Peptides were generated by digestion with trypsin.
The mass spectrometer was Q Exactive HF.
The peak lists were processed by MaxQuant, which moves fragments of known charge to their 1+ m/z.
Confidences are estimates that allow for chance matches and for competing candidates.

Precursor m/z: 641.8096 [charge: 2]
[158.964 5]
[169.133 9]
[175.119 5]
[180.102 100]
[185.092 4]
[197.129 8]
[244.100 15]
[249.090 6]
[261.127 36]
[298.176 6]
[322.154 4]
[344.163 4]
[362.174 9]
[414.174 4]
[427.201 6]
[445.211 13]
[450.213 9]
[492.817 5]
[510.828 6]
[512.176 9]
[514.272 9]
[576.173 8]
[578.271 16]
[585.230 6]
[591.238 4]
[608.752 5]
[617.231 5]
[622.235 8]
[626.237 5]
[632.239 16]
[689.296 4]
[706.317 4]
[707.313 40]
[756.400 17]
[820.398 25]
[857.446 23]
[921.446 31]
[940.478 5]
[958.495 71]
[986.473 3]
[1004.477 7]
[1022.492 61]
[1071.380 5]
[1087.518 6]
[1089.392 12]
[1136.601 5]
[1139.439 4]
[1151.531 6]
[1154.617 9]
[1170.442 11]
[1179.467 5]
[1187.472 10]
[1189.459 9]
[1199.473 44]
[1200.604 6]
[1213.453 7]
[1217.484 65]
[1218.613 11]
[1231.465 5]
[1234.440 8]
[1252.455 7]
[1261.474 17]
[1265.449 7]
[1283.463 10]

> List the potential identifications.
LM[+15.9949]TTIEQQM[+15.9949]R
Assignment confidence: 99%
Also possible: n/a

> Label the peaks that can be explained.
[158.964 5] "n/a"
[169.133 9] "n/a"
[175.119 5] "y1"
[180.102 100] "n/a"
[185.092 4] "n/a"
[197.129 8] "b2-CH4SO"
[244.100 15] "n/a"
[249.090 6] "n/a"
[261.127 36] "b2"
[298.176 6] "b3-CH4SO"
[322.154 4] "y2"
[344.163 4] "b3-H2O"
[362.174 9] "b3"
[414.174 4] "n/a"
[427.201 6] "n/a"
[445.211 13] "b4-H2O"
[450.213 9] "y3"
[492.817 5] "n/a"
[510.828 6] "n/a"
[512.176 9] "n/a"
[514.272 9] "y4-CH4SO"
[576.173 8] "n/a"
[578.271 16] "y4"
[585.230 6] "n/a"
[591.238 4] "n/a"
[608.752 5] "n/a"
[617.231 5] "n/a"
[622.235 8] "n/a"
[626.237 5] "n/a"
[632.239 16] "n/a"
[689.296 4] "n/a"
[706.317 4] "n/a"
[707.313 40] "y5"
[756.400 17] "y6-CH4SO"
[820.398 25] "y6"
[857.446 23] "y7-CH4SO"
[921.446 31] "y7"
[940.478 5] "n/a"
[958.495 71] "y8-CH4SO"
[986.473 3] "n/a"
[1004.477 7] "y8-H2O"
[1022.492 61] "y8"
[1071.380 5] "n/a"
[1087.518 6] "n/a"
[1089.392 12] "n/a"
[1136.601 5] "n/a"
[1139.439 4] "n/a"
[1151.531 6] "n/a"
[1154.617 9] "n/a"
[1170.442 11] "n/a"
[1179.467 5] "n/a"
[1187.472 10] "n/a"
[1189.459 9] "n/a"
[1199.473 44] "n/a"
[1200.604 6] "n/a"
[1213.453 7] "n/a"
[1217.484 65] "n/a"
[1218.613 11] "n/a"
[1231.465 5] "n/a"
[1234.440 8] "n/a"
[1252.455 7] "n/a"
[1261.474 17] "n/a"
[1265.449 7] "n/a"
[1283.463 10] "n/a"

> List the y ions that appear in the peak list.
y1, y2, y3, y4, y5, y6, y7 and y8.

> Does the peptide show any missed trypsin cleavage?
It has none.

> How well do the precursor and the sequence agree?
The m/z calculates to 641.8101, so the error is -0.8 ppm.

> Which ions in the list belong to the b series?
b2 and b3.